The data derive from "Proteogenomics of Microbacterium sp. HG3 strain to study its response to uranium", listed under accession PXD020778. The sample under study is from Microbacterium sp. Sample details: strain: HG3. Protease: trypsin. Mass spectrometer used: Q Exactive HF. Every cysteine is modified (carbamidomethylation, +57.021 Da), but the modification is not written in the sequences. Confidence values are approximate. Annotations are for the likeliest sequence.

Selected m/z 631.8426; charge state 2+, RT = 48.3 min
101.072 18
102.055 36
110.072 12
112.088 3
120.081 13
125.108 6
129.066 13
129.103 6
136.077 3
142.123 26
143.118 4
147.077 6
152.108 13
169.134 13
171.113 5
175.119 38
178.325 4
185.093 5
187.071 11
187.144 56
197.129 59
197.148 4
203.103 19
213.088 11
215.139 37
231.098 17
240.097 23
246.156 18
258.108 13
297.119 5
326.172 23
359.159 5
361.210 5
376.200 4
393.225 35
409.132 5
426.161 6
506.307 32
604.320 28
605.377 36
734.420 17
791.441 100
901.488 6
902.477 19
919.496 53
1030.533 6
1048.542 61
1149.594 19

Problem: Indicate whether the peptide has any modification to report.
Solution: No modification to report.

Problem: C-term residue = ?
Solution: R = arginine.

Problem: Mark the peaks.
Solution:
  175.119 y1 +R
  246.156 y2 +A
  393.225 y3 +F
  506.307 y4 +I
  605.377 y5 +V
  734.420 y6 +E
  791.441 y7 +G
  919.496 y8 +Q
  1048.542 y9 +E
  1149.594 y10 +T
  215.139 b2 +LT
  376.200 y3-NH3
  901.488 y8-H2O
  902.477 y8-NH3
  1030.533 y9-H2O
  197.129 b2-H2O
  326.172 b3-H2O
  187.144 a2
  187.071 internal-GE
  203.103 internal-TE-CO
  213.088 internal-TE-H2O
  231.098 internal-TE
  240.097 internal-EQ-H2O
  258.108 internal-EQ
  359.159 internal-TEQ
  101.072 Q immonium
  102.055 E immonium
  112.088 R-NH3 immonium
  120.081 F immonium

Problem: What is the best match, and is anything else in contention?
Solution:
1. LTEQGEVIFAR (prob. 99%)

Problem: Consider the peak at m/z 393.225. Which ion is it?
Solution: Ion y3 is the peak at m/z 393.225: the last 3 residues (FAR), charge 1+.